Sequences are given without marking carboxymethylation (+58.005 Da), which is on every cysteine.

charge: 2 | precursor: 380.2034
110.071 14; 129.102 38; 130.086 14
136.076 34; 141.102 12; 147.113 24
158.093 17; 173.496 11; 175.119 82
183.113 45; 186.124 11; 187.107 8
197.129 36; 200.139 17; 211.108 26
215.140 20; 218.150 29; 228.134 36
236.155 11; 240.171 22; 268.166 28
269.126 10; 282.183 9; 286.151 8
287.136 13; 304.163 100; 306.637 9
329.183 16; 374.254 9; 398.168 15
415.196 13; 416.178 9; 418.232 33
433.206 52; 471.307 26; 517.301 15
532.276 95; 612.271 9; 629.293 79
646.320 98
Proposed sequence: IGGVT(+27.99)ER
Est. probability: 90%
Modified residues: formylation on T5
Theoretical neutral mass: 758.3923 Da
Error: -0.0 ppm
Bonds covered: 5 of 6
From protein: Fumarate hydratase, mitochondrial (FH, P07954)
Residues: 81-87
Species: Homo sapiens
Assigned peaks: 175.12 is y1, 304.16 is y2, 433.21 is y3, 532.28 is y4, 646.32 is y6, 228.13 is b3, 158.09 is y1-NH3, 286.15 is y2-H2O, 287.14 is y2-NH3, 415.20 is y3-H2O, 416.18 is y3-NH3, 629.29 is y6-NH3, 200.14 is a3

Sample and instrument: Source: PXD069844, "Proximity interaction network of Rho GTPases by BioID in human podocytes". The sample was obtained from Homo sapiens. Protein cleavage by trypsin. Acquisition was done on Orbitrap Fusion.